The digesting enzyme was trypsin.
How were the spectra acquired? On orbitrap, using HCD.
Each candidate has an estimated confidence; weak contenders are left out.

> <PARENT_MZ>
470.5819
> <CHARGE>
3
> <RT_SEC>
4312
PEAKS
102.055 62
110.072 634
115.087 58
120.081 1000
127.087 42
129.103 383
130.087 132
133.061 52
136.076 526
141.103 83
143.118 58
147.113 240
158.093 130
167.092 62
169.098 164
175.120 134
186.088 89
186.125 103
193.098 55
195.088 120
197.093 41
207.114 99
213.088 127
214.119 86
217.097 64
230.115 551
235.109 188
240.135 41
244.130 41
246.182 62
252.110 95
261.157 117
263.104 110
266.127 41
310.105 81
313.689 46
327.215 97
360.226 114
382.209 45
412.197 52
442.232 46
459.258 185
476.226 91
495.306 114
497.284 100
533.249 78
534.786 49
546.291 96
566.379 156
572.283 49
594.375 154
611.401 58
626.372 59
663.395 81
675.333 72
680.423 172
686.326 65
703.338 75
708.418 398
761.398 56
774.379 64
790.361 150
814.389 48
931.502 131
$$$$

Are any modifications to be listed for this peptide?
No, there is none to report.

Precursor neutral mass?
Using (m/z − 1.00728) × 3, the mass is 1408.724 Da.

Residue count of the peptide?
Residue count: 13.

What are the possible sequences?
VNAGHGLTYHNVK (confidence 99%)

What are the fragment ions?
147.113 y(1) +K, 246.182 y(2) +V, 360.226 y(3) +N, 497.284 y(4) +H, 761.398 y(6) +TY, 931.502 y(8) +GL, 534.786 y(9)²⁺ +H, 214.119 b(2) +VN, 129.103 y(1)-H2O, 130.087 y(1)-NH3, 197.093 b(2)-NH3, 186.125 a(2), 252.110 GHG internal, 266.127 AGH internal, 110.072 immonium H, 136.076 immonium Y

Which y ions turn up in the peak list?
y1, y2, y3, y4, y6, y8 and y9.

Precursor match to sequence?
Using the theoretical m/z of 470.5810, one obtains an error of +1.9 ppm.

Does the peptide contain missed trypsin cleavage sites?
None.